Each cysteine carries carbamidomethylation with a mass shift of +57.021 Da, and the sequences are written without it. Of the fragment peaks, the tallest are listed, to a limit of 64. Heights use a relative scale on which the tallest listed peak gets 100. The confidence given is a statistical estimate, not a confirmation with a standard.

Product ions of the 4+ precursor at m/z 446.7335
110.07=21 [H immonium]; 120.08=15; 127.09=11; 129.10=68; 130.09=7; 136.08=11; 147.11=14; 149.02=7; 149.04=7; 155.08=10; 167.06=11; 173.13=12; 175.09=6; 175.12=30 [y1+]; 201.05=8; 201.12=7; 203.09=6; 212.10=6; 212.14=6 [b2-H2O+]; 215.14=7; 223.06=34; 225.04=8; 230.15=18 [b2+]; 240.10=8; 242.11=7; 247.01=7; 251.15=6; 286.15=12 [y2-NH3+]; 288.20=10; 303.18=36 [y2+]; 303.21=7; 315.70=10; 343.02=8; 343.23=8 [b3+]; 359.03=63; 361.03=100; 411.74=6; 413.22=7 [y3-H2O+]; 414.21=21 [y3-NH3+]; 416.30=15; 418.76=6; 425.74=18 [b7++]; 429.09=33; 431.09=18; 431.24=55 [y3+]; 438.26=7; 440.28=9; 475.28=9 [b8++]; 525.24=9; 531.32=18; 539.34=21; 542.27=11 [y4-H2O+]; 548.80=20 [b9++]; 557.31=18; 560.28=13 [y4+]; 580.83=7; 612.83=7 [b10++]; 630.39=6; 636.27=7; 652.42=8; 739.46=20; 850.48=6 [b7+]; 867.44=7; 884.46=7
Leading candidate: TKLEQLHVM[Oxidation]QEQQR - 98%
Modified residues: oxidation on M9; Monoisotopic mass: 1782.9047 Da; Explained intensity: 30%; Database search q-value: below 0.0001; From protein: SCY1-like protein 2 (Scyl2, Q8CFE4); Location: 608-621; Protein's organism: Mus musculus; Neutral mass: 1782.905 Da

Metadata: The sample was sourced from Mus musculus. Sample conditions: strain: Min6; material: pancreatic beta cell line cells; treatment: anti-Flag pull-down; extract: Flag immunoprecipitation eluate. enzyme=trypsin. The instrument was Orbitrap Fusion Lumos, and the fragmentation method was HCD.